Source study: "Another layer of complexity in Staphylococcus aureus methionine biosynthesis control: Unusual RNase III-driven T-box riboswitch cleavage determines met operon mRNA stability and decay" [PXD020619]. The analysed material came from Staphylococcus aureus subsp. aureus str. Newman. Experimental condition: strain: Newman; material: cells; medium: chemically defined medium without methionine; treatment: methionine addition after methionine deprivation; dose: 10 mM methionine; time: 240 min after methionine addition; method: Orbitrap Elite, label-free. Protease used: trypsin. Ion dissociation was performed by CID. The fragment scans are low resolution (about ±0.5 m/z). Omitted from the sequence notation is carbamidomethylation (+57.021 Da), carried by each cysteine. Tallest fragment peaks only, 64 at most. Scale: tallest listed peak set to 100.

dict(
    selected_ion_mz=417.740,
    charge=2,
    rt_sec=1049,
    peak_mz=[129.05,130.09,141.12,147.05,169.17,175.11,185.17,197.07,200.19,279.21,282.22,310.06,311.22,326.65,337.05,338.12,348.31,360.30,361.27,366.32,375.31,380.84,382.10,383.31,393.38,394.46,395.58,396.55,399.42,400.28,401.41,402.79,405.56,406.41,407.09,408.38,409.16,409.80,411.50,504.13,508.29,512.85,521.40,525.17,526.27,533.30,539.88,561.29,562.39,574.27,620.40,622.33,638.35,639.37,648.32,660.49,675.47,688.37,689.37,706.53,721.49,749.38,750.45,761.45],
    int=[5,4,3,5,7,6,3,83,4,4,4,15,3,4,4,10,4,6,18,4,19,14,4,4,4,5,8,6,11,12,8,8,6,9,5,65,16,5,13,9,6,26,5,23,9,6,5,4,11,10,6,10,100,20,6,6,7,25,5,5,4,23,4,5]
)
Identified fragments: 147.05 -> y1 +K; 638.35 -> y5; 197.07 -> b2 +[Delta:H(2)C(2)]-GI; 688.37 -> b6; 129.05 -> y1-18; 407.09 -> y3-17; 169.17 -> a2; 282.22 -> a3; 310.06 -> y2 or b3; 525.17 -> y4 or b5; 408.38 -> prec-18^2+; 639.37 -> y5 13C; 689.37 -> b6 13C
Best hit: [Delta:H(2)C(2)]-GILTNYK, probability 0.45; or [Delta:H(2)C(2)]-GLLTNYK, probability 0.45
Mass alone cannot separate the I and L versions.